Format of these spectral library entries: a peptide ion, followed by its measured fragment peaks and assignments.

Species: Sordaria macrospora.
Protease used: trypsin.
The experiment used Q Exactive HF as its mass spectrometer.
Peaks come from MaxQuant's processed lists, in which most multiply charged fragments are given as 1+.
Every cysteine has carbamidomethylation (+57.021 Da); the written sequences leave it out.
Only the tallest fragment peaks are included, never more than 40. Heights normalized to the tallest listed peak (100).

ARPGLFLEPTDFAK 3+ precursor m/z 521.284
120.081 49 immonium F
129.103 7 y1-H2O
144.081 7
147.113 6 y1
155.082 6 int(PG)
159.077 14
175.119 9
211.120 12 b2-NH3
215.139 6
218.151 7 y2
228.145 9 b2
233.165 7
289.160 8
314.135 17 int(PTD)
365.220 14 y3
417.223 11
425.167 6
433.207 8
461.200 7
467.307 11 a5
480.245 8 y4
495.306 28 b5
528.255 12
532.239 8 int(PTDFA)
545.286 34
581.292 12 y5
614.378 27 a6
642.374 79 b6
643.275 7
660.309 62
674.278 7
678.348 100 y6
692.286 11
727.463 20 a7
755.459 38 b7
759.376 43
789.373 12 y7-H2O
807.386 7 y7
856.498 8
884.493 11 b8
Confidence in the match: 0.99